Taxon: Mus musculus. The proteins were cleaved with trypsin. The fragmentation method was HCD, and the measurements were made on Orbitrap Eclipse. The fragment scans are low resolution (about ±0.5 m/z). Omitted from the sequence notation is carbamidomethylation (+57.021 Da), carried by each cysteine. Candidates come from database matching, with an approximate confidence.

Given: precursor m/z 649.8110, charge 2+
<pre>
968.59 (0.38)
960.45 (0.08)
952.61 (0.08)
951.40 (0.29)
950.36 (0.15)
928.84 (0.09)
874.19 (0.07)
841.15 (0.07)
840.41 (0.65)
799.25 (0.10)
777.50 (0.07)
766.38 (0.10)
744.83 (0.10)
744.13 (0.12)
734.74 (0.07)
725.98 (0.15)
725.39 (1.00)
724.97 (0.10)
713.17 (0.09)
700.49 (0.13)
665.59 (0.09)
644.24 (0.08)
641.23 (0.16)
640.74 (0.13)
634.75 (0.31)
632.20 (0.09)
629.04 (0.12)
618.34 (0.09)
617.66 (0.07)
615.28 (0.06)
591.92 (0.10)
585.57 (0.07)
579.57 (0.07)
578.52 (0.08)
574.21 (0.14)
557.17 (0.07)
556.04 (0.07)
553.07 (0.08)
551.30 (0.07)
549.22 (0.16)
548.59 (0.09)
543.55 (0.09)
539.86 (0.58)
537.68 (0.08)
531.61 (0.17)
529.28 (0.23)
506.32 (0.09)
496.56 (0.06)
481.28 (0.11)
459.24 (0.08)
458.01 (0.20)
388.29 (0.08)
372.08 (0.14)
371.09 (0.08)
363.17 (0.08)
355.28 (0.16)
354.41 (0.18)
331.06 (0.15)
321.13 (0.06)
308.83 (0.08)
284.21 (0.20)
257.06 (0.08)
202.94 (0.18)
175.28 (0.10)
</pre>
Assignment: AMQQDPVASSHK - confident
Theoretical neutral mass: 1297.6085 Da; Explained intensity: 48%; Bonds covered: 8 of 11; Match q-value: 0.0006; From protein: Glutathione S-transferase omega-1 (Gsto1, O09131); Location: 204-215; Taxon: Mus musculus; Observed mass: 1297.607 Da; Stretches of unproven order: A1-M2, P6-V7, H11-K12
Fragment matches:
- a2, 175.28
- b2, 202.94
- y2, 284.21
- b3, 331.06
- y7++, 363.17
- y3, 371.09
- y4, 458.01
- y5, 529.28
- y10-H2O++, 539.86
- b5-H2O, 556.04
- b5, 574.21
- precursor-H2O++, 640.74
- y7, 725.39
- y8, 840.41
- y9-NH3, 951.40
- y9, 968.59